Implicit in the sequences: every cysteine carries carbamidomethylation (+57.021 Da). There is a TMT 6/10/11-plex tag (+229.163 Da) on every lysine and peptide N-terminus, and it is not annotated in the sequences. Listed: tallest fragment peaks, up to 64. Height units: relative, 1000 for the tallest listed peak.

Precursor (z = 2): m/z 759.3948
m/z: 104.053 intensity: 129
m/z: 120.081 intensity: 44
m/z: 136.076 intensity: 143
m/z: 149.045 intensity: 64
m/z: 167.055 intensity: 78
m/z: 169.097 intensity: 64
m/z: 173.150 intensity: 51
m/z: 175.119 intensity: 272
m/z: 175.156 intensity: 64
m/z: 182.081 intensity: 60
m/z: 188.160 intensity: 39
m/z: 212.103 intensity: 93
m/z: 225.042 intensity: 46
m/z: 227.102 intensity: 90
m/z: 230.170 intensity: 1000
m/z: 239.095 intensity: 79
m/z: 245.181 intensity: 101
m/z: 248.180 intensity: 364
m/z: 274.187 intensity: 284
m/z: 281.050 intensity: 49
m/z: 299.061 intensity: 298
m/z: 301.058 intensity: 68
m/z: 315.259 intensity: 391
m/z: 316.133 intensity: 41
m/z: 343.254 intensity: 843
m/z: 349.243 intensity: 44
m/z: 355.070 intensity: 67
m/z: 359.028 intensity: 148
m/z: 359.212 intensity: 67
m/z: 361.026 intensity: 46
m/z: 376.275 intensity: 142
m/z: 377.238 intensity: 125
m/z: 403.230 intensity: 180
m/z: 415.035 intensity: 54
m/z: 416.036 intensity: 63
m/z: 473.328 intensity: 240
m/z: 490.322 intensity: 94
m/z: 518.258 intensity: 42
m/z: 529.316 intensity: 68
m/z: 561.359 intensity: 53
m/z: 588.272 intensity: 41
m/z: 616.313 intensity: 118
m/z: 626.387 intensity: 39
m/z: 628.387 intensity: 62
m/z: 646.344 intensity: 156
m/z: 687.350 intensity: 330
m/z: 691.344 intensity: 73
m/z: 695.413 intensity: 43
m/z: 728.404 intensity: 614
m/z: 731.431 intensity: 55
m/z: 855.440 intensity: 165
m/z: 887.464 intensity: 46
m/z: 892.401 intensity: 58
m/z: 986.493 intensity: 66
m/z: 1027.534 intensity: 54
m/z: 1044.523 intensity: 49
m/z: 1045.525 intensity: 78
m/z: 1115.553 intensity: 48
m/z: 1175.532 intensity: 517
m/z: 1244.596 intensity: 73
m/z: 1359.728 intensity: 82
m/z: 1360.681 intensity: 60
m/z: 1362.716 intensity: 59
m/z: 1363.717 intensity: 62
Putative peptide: LPWSASEDEVR (near certain, 99%)
Chemical formula: C64[13C]4H105N16[15N]O22; Theoretical neutral mass: 1516.7725 Da; Error: +1.7 ppm; Explained intensity: 42%; Cleavages seen: 6 of 10; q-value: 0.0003; Termini: one end was not made by the enzyme; Order not shown by the fragments: P2-W3, S4-E7
Assignments: 175.119 -> y1, 230.170 -> whole tag, 274.187 -> y2, 315.259 -> a1, 343.254 -> b1, 403.230 -> y3, 518.258 -> y4, 588.272 -> y10 2+, 626.387 -> b3, 695.413 -> b4-H2O, 892.401 -> y8, 1115.553 -> b8, 1175.532 -> y10, 1244.596 -> b9

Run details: Taxonomy: Oceanidesulfovibrio marinus. Sample details: run type: fraction series; strain: CS1; material: cells. The protein sample was treated with trypsin for digestion. Instrument: Q Exactive Plus; fragmentation: HCD.